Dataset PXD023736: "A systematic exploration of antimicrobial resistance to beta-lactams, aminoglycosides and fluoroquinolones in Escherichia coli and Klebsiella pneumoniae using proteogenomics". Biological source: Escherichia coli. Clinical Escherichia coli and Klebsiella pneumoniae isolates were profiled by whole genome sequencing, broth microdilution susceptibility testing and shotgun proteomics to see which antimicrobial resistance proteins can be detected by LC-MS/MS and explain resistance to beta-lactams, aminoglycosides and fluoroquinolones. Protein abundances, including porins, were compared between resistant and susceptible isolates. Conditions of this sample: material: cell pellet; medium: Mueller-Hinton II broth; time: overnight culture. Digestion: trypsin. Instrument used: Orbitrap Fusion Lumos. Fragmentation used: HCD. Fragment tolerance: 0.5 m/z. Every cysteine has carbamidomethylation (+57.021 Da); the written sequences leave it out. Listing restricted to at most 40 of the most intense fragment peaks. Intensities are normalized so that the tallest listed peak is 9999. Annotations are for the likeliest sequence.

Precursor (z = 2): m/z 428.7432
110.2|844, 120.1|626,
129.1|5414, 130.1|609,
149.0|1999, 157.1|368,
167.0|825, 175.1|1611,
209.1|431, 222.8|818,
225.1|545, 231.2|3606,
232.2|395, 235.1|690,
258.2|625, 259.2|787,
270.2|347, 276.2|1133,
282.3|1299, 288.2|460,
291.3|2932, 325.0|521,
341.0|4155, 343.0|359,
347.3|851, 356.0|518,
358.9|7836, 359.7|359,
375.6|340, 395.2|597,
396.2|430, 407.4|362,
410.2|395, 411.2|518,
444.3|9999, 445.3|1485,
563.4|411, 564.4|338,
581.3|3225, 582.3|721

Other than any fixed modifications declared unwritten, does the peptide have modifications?
No, nothing to report.

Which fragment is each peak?
175.1 -> y1 +R | 347.3 -> y3 +AT | 444.3 -> y4 +P | 222.8 -> y4 2+ | 581.3 -> y5 +H | 157.1 -> y1-H2O | 395.2 -> b3-H2O | 276.2 -> y2 or b2 | 282.3 -> y5-H2O 2+ or b5-H2O 2+ | 291.3 -> y5 2+ or b5 2+ | 110.2 -> immonium H | 445.3 -> y4 isotope | 582.3 -> y5 isotope

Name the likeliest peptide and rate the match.
- FKHPATR, very strong

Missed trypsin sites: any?
1 in total, after K2.

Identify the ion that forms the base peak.
At m/z 444.3: y4, corresponding to the last 4 residues (PATR), charge 1+.

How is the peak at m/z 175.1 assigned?
The annotation at m/z 175.1 is y1, which stands for the last residue (R), charge 1+.

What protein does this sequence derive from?
Ribosomal RNA small subunit methyltransferase H (rsmH, P60391), residues 197 to 203.